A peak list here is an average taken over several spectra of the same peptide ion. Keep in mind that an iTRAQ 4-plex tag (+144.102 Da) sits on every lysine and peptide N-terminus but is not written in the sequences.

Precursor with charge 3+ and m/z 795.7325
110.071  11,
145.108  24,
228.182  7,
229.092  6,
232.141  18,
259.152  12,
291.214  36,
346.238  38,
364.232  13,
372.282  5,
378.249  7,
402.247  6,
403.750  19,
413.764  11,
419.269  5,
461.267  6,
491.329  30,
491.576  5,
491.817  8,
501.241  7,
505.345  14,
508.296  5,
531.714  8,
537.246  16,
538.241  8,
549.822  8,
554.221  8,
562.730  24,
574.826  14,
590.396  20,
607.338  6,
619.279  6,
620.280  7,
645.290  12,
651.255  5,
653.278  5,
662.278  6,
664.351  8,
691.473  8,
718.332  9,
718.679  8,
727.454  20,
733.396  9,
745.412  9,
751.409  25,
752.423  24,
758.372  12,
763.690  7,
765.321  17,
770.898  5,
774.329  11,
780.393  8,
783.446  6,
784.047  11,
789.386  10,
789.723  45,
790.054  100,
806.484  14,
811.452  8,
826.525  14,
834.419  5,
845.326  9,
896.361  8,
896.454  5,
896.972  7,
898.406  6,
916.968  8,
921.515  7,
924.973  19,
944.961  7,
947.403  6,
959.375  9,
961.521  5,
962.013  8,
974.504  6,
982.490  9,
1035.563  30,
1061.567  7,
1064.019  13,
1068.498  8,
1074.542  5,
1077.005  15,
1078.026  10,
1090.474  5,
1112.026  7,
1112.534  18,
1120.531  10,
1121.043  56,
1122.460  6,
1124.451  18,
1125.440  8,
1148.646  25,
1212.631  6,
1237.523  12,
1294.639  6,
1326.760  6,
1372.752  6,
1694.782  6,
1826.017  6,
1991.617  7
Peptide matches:
1) NYDNNMNNIINDDKQK [high]
PTMs: only the fixed ones
Chemical formula: C91[13C]9H161N28[15N]3O34S
Explained peaks: 790.05: p-NH3³⁺, 789.72: p-H2O³⁺, 346.24: y3²⁺, 291.21: y1, 1035.56: y6, 1148.65: y7, 145.11: intact tag, 403.75: y4²⁺, 924.97: y13²⁺, 1124.45: b8, 765.32: b5, 537.25: b3, 574.83: y7²⁺, 806.48: y4, 1064.02: y15²⁺, 1237.52: b9, 259.15: b1, 982.49: y14²⁺, 745.41: y10²⁺, 1125.44: b8 M+1, 691.47: y3, 896.36: b6, 538.24: b3 M+1, 921.52: y5, 402.25: y2-NH3, 461.27: y5²⁺, 419.27: y2

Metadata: The analysed material came from Plasmodium falciparum. The fragments were produced by HCD.